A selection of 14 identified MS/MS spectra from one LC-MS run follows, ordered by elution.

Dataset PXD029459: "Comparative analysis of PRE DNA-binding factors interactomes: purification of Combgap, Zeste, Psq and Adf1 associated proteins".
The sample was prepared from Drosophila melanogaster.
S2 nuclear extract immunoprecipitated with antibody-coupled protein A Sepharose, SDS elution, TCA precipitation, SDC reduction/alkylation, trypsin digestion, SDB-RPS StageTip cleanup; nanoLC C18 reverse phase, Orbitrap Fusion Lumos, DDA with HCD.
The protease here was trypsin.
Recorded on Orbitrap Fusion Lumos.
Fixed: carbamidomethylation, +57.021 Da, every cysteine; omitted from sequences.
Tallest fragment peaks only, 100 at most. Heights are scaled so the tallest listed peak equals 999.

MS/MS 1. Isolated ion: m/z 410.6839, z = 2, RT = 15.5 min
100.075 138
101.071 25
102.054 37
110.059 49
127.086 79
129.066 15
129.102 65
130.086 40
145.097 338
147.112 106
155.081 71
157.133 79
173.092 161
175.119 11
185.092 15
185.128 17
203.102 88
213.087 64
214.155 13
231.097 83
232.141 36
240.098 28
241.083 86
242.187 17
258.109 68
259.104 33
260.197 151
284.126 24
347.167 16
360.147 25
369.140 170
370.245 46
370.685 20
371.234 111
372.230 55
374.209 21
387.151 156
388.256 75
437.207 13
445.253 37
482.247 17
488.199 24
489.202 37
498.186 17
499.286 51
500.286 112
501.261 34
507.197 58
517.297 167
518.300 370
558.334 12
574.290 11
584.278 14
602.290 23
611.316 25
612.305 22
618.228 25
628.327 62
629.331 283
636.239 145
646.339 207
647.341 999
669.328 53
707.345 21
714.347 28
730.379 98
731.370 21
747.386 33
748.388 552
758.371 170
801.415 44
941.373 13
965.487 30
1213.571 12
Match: ALECDGR
How sure: 90%
Molecular formula: C31H53N11O13S
Theoretical neutral mass: 819.3545 Da
Share of listed intensity explained: 7%
Backbone bonds with an ion: 5 of 6
Precursor neutral mass: 819.353 Da
Peak identities: 102.054 [imm E], 157.133 [a2], 175.119 [y1], 185.128 [b2], 232.141 [y2], 347.167 [y3], 507.197 [y4], 618.228 [y5-18], 636.239 [y5]
Another precursor seems to contribute: ATEEQLK [z=2] - 147.112 [y1], 173.092 [b2], 260.197 [y2], 388.256 [y3], 517.297 [y4], 646.339 [y5], 747.386 [y6]

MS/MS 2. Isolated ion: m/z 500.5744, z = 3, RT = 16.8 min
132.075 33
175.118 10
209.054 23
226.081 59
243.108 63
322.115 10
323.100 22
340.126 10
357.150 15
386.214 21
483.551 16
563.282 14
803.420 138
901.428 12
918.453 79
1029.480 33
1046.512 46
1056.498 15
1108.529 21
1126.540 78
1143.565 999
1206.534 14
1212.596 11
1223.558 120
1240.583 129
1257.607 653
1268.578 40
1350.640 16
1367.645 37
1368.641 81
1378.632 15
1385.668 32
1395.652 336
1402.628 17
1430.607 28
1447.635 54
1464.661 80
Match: NQNPQDFNRPNR
How sure: 99%
Molecular formula: C61H94N24O21
Theoretical neutral mass: 1498.7025 Da
Share of listed intensity explained: 74%
Backbone bonds with an ion: 8 of 11
Precursor neutral mass: 1498.701 Da
Peak identities: 175.118 [y1], 226.081 [b2-17], 243.108 [b2], 340.126 [b3-17], 357.150 [b3], 386.214 [y3], 563.282 [y9-18^2+], 803.420 [y6], 901.428 [y7-17], 918.453 [y7], 1029.480 [y8-17], 1046.512 [y8], 1126.540 [y9-17], 1143.565 [y9], 1240.583 [y10-17], 1257.607 [y10], 1367.645 [y11-18], 1368.641 [y11-17], 1385.668 [y11]

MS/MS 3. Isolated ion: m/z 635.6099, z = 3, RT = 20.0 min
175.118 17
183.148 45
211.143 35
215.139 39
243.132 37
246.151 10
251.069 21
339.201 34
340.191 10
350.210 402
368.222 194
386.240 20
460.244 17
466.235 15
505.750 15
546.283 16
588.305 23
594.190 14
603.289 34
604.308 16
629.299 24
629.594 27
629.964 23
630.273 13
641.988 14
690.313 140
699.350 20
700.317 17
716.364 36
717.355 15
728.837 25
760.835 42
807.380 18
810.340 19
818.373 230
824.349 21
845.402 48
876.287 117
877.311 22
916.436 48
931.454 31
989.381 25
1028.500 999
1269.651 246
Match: VHDM(ox)M(ox)DDIAEQQDVAR
How sure: 90%
Molecular formula: C75H121N23O31S2
Theoretical neutral mass: 1903.8040 Da
Share of listed intensity explained: 12%
Backbone bonds with an ion: 8 of 15
Organism: Drosophila melanogaster
Precursor neutral mass: 1903.808 Da
Peak identities: 175.118 [y1], 246.151 [y2], 460.244 [y4], 588.305 [y5], 629.594 [precursor-18^3+], 699.350 [y6-17], 716.364 [y6], 845.402 [y7], 876.287 [b7], 916.436 [y8], 989.381 [b8]
Another precursor seems to contribute: LEPIQSGGGQER [z=2] - 243.132 [b2], 690.313 [y7], 818.373 [y8], 931.454 [y9], 1028.500 [y10]

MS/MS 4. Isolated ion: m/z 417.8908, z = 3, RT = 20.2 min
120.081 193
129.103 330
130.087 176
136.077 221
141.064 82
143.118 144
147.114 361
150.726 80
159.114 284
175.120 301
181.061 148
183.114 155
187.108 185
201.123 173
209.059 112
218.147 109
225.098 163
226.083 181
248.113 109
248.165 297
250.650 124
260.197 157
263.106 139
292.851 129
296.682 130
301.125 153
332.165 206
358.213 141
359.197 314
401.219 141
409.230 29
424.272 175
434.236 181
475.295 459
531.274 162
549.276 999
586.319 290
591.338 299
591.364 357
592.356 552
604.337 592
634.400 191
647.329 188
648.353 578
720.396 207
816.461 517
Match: KAAYDVEVQTK
How sure: 99%
Molecular formula: C55H90N14O19
Theoretical neutral mass: 1250.6507 Da
Share of listed intensity explained: 47%
Backbone bonds with an ion: 6 of 10
Organism: Drosophila melanogaster
Precursor neutral mass: 1250.651 Da
Peak identities: 129.103 [y1-18], 130.087 [y1-17], 136.077 [imm Y], 147.114 [y1], 183.114 [b2-17], 248.165 [y2], 358.213 [y3-18], 359.197 [y3-17], 434.236 [b4], 475.295 [y4], 531.274 [b5-18], 549.276 [b5], 586.319 [y5-18], 604.337 [y5], 648.353 [b6]

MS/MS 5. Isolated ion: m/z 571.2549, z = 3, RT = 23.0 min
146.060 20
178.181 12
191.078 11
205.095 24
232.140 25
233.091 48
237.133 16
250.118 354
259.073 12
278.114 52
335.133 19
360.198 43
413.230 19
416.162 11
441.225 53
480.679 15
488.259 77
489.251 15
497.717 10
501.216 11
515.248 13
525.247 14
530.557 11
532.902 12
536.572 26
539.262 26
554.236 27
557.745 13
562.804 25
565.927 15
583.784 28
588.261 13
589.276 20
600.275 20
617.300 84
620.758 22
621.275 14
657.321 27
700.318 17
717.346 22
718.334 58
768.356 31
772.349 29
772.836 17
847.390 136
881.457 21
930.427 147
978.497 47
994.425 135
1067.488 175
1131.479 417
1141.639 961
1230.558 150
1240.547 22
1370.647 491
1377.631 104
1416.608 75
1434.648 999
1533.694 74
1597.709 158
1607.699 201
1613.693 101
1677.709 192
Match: NYGFVHM(ox)ETEQQGR
How sure: 99%
Molecular formula: C72H106N22O25S
Theoretical neutral mass: 1710.7420 Da
Share of listed intensity explained: 62%
Backbone bonds with an ion: 12 of 13
Organism: Drosophila melanogaster
Precursor neutral mass: 1710.743 Da
Peak identities: 205.095 [internal-GF], 232.140 [y2], 237.133 [internal-VH], 250.118 [a2], 278.114 [b2], 335.133 [b3], 360.198 [y3], 441.225 [internal-GFVH], 488.259 [y4], 497.717 [b8^2+], 600.275 [y5-17], 617.300 [y5], 700.318 [b6-18], 718.334 [b6], 847.390 [y7], 930.427 [y8-64], 994.425 [b8], 1067.488 [y9-64], 1131.479 [y9], 1230.558 [y10], 1370.647 [y12-64], 1377.631 [y11], 1434.648 [y12], 1597.709 [y13]

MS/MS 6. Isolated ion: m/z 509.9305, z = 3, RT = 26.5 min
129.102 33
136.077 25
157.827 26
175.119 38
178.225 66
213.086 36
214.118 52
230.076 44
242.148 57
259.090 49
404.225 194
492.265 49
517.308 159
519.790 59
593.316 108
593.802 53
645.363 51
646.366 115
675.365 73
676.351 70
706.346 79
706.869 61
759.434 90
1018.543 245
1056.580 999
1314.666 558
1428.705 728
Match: VNEEPTAVEDLRR
How sure: 90%
Molecular formula: C63H106N20O24
Theoretical neutral mass: 1526.7689 Da
Share of listed intensity explained: 65%
Backbone bonds with an ion: 5 of 12
Organism: Drosophila melanogaster
Precursor neutral mass: 1526.770 Da
Peak identities: 175.119 [y1], 214.118 [b2], 259.090 [internal-EE], 519.790 [y9-18^2+], 593.316 [y10^2+], 706.346 [y12-17^2+], 1056.580 [y9], 1314.666 [y11], 1428.705 [y12]

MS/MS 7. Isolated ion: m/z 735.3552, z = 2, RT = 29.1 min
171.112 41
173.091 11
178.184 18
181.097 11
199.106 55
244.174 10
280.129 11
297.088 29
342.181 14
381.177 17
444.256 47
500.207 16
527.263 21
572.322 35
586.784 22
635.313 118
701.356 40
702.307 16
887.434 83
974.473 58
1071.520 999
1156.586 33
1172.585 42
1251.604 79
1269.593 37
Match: EAPTPSWEQPATR
How sure: 99%
Molecular formula: C64H96N18O22
Theoretical neutral mass: 1468.6947 Da
Share of listed intensity explained: 87%
Backbone bonds with an ion: 7 of 12
Precursor neutral mass: 1468.696 Da
Peak identities: 171.112 [internal-PT-28], 173.091 [a2], 181.097 [internal-PT-18], 199.106 [internal-PT], 280.129 [b3-18], 342.181 [y6-18^2+], 381.177 [b4-18], 444.256 [y4], 527.263 [y9-18^2+], 586.784 [y10^2+], 635.313 [y11^2+], 701.356 [y6], 887.434 [y7], 974.473 [y8], 1071.520 [y9], 1251.604 [y11-18]

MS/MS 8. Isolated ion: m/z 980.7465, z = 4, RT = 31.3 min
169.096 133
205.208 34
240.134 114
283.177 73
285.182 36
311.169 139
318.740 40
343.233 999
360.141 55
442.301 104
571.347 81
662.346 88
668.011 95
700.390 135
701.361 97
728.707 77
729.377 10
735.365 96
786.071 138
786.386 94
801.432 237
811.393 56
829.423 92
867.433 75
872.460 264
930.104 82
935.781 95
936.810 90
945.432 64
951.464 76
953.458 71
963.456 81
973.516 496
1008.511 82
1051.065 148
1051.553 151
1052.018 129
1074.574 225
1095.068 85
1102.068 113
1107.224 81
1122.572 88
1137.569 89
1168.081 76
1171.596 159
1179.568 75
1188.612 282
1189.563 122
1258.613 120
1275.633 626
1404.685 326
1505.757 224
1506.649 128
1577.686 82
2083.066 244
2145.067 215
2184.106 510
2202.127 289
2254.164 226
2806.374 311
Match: AAPAPSTVEEAAKPKPAEEPATVTATESNTTATEEVPVK
How sure: 90%
Molecular formula: C168H275N43O64
Theoretical neutral mass: 3918.9586 Da
Share of listed intensity explained: 52%
Backbone bonds with an ion: 18 of 38
Organism: Drosophila melanogaster
Precursor neutral mass: 3918.957 Da
Peak identities: 169.096 [internal-AP], 240.134 [b3], 283.177 [a4], 311.169 [b4], 343.233 [y3], 360.141 [internal-TEE], 442.301 [y4], 571.347 [y5], 700.390 [y6], 801.432 [y7], 867.433 [y25^3+], 872.460 [y8], 953.458 [b10], 973.516 [y9], 1074.574 [y10], 1171.596 [y34^3+], 1179.568 [y23-17^2+], 1188.612 [y11], 1258.613 [b38^3+], 1275.633 [y12], 1404.685 [y13], 1505.757 [y14]

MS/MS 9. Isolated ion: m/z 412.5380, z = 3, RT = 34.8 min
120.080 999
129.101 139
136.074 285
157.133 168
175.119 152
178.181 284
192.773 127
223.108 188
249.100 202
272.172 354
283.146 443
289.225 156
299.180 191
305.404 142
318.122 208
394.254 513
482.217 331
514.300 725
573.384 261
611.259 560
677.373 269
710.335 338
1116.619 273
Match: FQHLVEFCR
How sure: 99%
Molecular formula: C56H82N16O14S
Theoretical neutral mass: 1234.5917 Da
Share of listed intensity explained: 35%
Backbone bonds with an ion: 4 of 8
Organism: Drosophila melanogaster
Precursor neutral mass: 1234.592 Da
Peak identities: 120.080 [imm F], 175.119 [y1], 318.122 [y2-17], 482.217 [y3], 611.259 [y4], 710.335 [y5]

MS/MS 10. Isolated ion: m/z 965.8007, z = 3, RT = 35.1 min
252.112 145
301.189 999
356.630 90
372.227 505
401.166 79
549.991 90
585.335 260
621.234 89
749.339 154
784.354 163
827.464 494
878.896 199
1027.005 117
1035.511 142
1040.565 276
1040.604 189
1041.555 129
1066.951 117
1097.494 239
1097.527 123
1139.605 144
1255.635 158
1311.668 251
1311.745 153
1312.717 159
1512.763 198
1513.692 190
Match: NHKEEMSQLTGQNSGDVNVEINVAPGK
How sure: 90%
Molecular formula: C119H195N37O45S
Theoretical neutral mass: 2894.3828 Da
Share of listed intensity explained: 66%
Backbone bonds with an ion: 11 of 26
Organism: Homo sapiens
Precursor neutral mass: 2894.380 Da
Peak identities: 252.112 [b2], 301.189 [y3], 372.227 [y4], 585.335 [y6], 749.339 [b13^2+], 784.354 [b14-17^2+], 827.464 [y8], 878.896 [b16^2+], 1040.565 [y10], 1097.494 [b9], 1311.668 [y13], 1512.763 [y15]

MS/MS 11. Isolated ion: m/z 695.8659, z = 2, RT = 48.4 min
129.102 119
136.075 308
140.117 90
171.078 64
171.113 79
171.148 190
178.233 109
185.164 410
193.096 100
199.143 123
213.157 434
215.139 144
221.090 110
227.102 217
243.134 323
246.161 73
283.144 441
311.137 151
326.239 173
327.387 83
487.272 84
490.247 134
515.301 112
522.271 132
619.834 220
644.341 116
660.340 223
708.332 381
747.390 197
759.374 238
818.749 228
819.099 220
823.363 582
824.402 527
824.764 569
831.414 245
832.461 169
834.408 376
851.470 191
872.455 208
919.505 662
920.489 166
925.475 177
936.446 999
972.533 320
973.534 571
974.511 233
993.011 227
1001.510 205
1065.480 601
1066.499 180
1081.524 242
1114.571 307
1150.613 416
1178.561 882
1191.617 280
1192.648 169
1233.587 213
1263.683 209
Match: LVLELDGETVM(ox)R
How sure: 99%
Molecular formula: C59H103N15O21S
Theoretical neutral mass: 1389.7174 Da
Share of listed intensity explained: 31%
Backbone bonds with an ion: 6 of 11
Organism: Drosophila melanogaster
Precursor neutral mass: 1389.717 Da
Peak identities: 185.164 [a2], 213.157 [b2], 326.239 [b3], 522.271 [y4], 708.332 [y6], 823.363 [y7], 936.446 [y8], 1065.480 [y9], 1114.571 [y10-64], 1178.561 [y10]

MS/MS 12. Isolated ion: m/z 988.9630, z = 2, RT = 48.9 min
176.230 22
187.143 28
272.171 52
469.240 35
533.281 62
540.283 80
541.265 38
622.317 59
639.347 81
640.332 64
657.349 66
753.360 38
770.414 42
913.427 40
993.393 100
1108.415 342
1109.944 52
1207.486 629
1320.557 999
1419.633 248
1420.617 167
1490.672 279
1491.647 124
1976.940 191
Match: TLNSAAVIVDDDDDFNPR
How sure: 90%
Molecular formula: C83H129N23O33
Theoretical neutral mass: 1975.9123 Da
Share of listed intensity explained: 81%
Backbone bonds with an ion: 8 of 17
Organism: Drosophila melanogaster
Precursor neutral mass: 1975.911 Da
Peak identities: 187.143 [a2], 272.171 [y2], 469.240 [b5-18], 533.281 [y4], 540.283 [b6-18], 541.265 [b6-17], 639.347 [b7-18], 640.332 [b7-17], 657.349 [b7], 993.393 [y8], 1108.415 [y9], 1207.486 [y10], 1320.557 [y11], 1419.633 [y12], 1490.672 [y13]

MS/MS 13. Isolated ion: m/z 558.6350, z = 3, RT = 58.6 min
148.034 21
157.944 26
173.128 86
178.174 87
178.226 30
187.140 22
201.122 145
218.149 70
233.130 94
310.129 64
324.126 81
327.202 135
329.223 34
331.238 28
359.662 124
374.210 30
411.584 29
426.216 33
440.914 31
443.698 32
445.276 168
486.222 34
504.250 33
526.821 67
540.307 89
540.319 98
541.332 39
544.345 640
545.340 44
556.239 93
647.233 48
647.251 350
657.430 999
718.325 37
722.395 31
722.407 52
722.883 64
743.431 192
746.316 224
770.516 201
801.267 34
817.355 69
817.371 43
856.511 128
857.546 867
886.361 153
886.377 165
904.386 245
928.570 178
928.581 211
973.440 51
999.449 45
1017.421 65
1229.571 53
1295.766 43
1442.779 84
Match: DKDQCVASILVNIAK
How sure: 99%
Molecular formula: C71H124N20O24S
Theoretical neutral mass: 1672.8818 Da
Share of listed intensity explained: 67%
Backbone bonds with an ion: 9 of 14
Organism: Drosophila melanogaster
Precursor neutral mass: 1672.883 Da
Peak identities: 201.122 [y2-17], 218.149 [y2], 324.126 [b5^2+], 327.202 [internal-LVN], 329.223 [y6^2+], 331.238 [y3], 443.698 [b8-18^2+], 445.276 [y4], 544.345 [y5], 647.251 [b5], 657.430 [y6], 718.325 [a6], 746.316 [b6], 770.516 [y7], 817.355 [b7], 857.546 [y8], 886.377 [b8-18], 904.386 [b8], 928.581 [y9], 999.449 [b9-18]

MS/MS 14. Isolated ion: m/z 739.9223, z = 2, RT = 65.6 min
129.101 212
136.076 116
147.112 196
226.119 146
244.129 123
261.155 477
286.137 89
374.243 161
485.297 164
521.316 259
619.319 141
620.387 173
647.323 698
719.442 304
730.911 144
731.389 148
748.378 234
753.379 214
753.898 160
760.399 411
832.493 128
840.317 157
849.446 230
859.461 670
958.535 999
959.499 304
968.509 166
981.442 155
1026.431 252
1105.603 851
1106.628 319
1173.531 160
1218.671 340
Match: (pyro)-QIGIDHIVVFINK
How sure: 99%
Molecular formula: C70H111N17O18
Theoretical neutral mass: 1477.8293 Da
Share of listed intensity explained: 68%
Backbone bonds with an ion: 8 of 12
Precursor neutral mass: 1477.830 Da
Peak identities: 129.101 [y1-18], 147.112 [y1], 244.129 [y2-17], 261.155 [y2], 374.243 [y3], 485.297 [y8^2+], 521.316 [y4], 619.319 [a6], 620.387 [y5], 647.323 [b6], 719.442 [y6], 730.911 [precursor-18^2+], 760.399 [b7], 859.461 [b8], 958.535 [b9], 1105.603 [b10], 1218.671 [b11]